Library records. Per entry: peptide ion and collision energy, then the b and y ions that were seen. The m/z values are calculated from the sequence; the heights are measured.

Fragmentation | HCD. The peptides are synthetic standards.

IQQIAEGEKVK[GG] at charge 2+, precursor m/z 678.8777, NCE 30
242.1499 (73) (b(2))
261.1557 (24) (y(1))
360.2242 (16) (y(2))
370.2085 (70) (b(3))
437.7351 (2) (y(7)^2)
483.2926 (12) (b(4))
488.3191 (19) (y(3))
554.3297 (4) (b(5))
558.3064 (4) (y(9)^2)
617.3617 (7) (y(4))
622.3357 (6) (y(10)^2)
674.3832 (48) (y(5))
683.3723 (3) (b(6))
803.4258 (36) (y(6))
869.4363 (2) (b(8))
874.4629 (100) (y(7))
987.5469 (46) (y(8))
997.5313 (1) (b(9))
1096.5997 (8) (b(10))
1115.6055 (43) (y(9))

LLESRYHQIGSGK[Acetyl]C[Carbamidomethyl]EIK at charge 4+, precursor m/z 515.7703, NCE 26
147.1128 (29) (y(1))
227.1754 (10) (b(2))
260.1969 (19) (y(2))
275.1387 (13) (y(4)^2)
343.1822 (2) (b(8)^3)
356.2180 (2) (b(3))
360.1915 (12) (y(5)^2)
388.7022 (6) (y(6)^2)
389.2395 (9) (y(3))
399.8840 (2) (b(10)^3)
432.2182 (2) (y(7)^2)
450.2403 (4) (b(7)^2)
504.6037 (5) (b(13)^3)
514.2696 (27) (b(8)^2)
549.2701 (100) (y(4))
568.9544 (5) (y(14)^3)
570.8116 (14) (b(9)^2)
581.3002 (2) (y(10)^2)
599.3224 (21) (b(10)^2)
611.9686 (37) (y(15)^3)
642.8384 (11) (b(11)^2)
649.6633 (37) (y(16)^3)
671.3491 (42) (b(12)^2)
719.3756 (7) (y(5))
756.4019 (28) (b(13)^2)
776.3971 (9) (y(6))
836.4172 (6) (b(14)^2)
863.4291 (5) (y(7))
899.4734 (8) (b(7))
900.9385 (18) (b(15)^2)
920.4506 (16) (y(8))
1027.5320 (2) (b(8))
1033.5347 (2) (y(9))

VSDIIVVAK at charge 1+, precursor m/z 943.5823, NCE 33
147.1128 (9) (y(1))
218.1499 (24) (y(2))
302.1347 (54) (b(3))
317.2183 (34) (y(3))
415.2187 (92) (b(4))
416.2867 (42) (y(4))
528.3028 (100) (b(5))
529.3708 (14) (y(5))
627.3712 (65) (b(6))
642.4549 (8) (y(6))
726.4396 (8) (b(7))
757.4818 (3) (y(7))

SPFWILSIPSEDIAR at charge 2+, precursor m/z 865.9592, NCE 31
175.1190 (6) (y(1))
185.0921 (15) (b(2))
246.1561 (3) (y(2))
332.1605 (37) (b(3))
359.2401 (16) (y(3))
474.2671 (7) (y(4))
518.2398 (38) (b(4))
631.3239 (27) (b(5))
690.3417 (2) (y(6))
744.4079 (7) (b(6))
787.3945 (100) (y(7))
831.4399 (2) (b(7))
900.4785 (24) (y(8))
987.5106 (77) (y(9))
1100.5946 (96) (y(10))
1213.6787 (56) (y(11))
1399.7579 (21) (y(12))
1546.8264 (7) (y(13))

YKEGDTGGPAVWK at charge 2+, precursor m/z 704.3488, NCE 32
147.1128 (62) (y(1))
292.1656 (59) (b(2))
333.1921 (100) (y(2))
421.2082 (32) (b(3))
432.2605 (16) (y(3))
453.2036 (5) (b(9)^2)
593.2566 (13) (b(5))
600.3504 (15) (y(5))
622.8171 (45) (y(12)^2)
657.3719 (10) (y(6))
714.3933 (16) (y(7))
808.3472 (8) (b(8))
815.4410 (28) (y(8))
930.4680 (10) (y(9))
976.4371 (23) (b(10))
987.4894 (45) (y(10))
1075.5055 (46) (b(11))
1116.5320 (95) (y(11))
1261.5848 (9) (b(12))

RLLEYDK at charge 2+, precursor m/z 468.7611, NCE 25
147.1128 (46) (y(1))
262.1397 (22) (y(2))
270.1924 (2) (b(2))
383.2765 (9) (b(3))
425.2031 (20) (y(3))
512.3191 (50) (b(4))
554.2457 (3) (y(4))
667.3297 (2) (y(5))
675.3824 (31) (b(5))
780.4138 (3) (y(6))
790.4094 (100) (b(6))

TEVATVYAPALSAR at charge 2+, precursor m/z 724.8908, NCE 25
231.0975 (27) (b(2))
330.1660 (21) (b(3))
333.1881 (3) (y(3))
401.2031 (10) (b(4))
502.2508 (8) (b(5))
601.3192 (5) (b(6))
609.8457 (2) (y(12)^2)
614.3621 (31) (y(6))
685.3992 (28) (y(7))
764.3825 (2) (b(7))
835.4196 (2) (b(8))
848.4625 (100) (y(8))
947.5309 (23) (y(9))
1048.5786 (29) (y(10))
1119.6157 (22) (y(11))
1218.6841 (7) (y(12))

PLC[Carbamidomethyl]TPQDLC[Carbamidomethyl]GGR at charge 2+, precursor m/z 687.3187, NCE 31
175.1190 (3) (y(1))
211.1441 (6) (b(2))
289.1619 (3) (y(3))
371.1747 (11) (b(3))
449.1925 (4) (y(4))
451.7111 (12) (y(8)^2)
472.2224 (18) (b(4))
562.2766 (12) (y(5))
677.3035 (7) (y(6))
805.3621 (5) (y(7))
812.3607 (2) (b(7))
902.4149 (100) (y(8))

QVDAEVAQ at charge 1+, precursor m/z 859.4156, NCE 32
147.0764 (35) (y(1))
218.1135 (37) (y(2))
228.1343 (52) (b(2))
343.1612 (47) (b(3))
414.1983 (40) (b(4))
543.2409 (100) (b(5))
642.3093 (28) (b(6))

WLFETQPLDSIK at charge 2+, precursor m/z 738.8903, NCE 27
147.1128 (4) (y(1))
260.1969 (2) (y(2))
300.1707 (47) (b(2))
347.2289 (6) (y(3))
447.2391 (8) (b(3))
462.2558 (5) (y(4))
576.2817 (5) (b(4))
589.3086 (6) (y(10)^2)
672.3926 (45) (y(6))
677.3293 (2) (b(5))
800.4512 (10) (y(7))
805.3879 (4) (b(6))
901.4989 (31) (y(8))
1030.5415 (28) (y(9))
1177.6100 (100) (y(10))
1290.6940 (10) (y(11))

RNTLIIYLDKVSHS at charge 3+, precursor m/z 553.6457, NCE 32
106.0499 (5) (y(1))
243.1088 (12) (y(2))
243.1452 (5) (b(4)^2)
279.1557 (4) (y(5)^2)
299.6872 (5) (b(5)^2)
330.1408 (16) (y(3))
336.6692 (4) (y(6)^2)
356.2292 (6) (b(6)^2)
372.1990 (13) (b(3))
393.2112 (11) (y(7)^2)
429.2092 (13) (y(4))
437.7609 (4) (b(7)^2)
474.7429 (17) (y(8)^2)
485.2831 (44) (b(4))
531.2849 (7) (y(9)^2)
557.3042 (14) (y(5))
598.3671 (100) (b(5))
665.3981 (4) (b(11)^2)
672.3311 (38) (y(6))
708.9141 (6) (b(12)^2)
711.4512 (72) (b(6))
777.4435 (2) (b(13)^2)
785.4152 (31) (y(7))
874.5145 (25) (b(7))
948.4785 (33) (y(8))
987.5986 (4) (b(8))
1061.5626 (6) (y(9))
1102.6255 (7) (b(9))

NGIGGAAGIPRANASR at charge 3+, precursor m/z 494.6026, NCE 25
172.0717 (9) (b(2))
285.1557 (12) (b(3))
386.2146 (1) (y(7)^2)
471.2674 (4) (y(9)^2)
506.7859 (6) (y(10)^2)
542.3045 (3) (y(11)^2)
570.8152 (10) (y(12)^2)
599.3260 (100) (y(13)^2)
655.8680 (7) (y(14)^2)
684.3787 (3) (y(15)^2)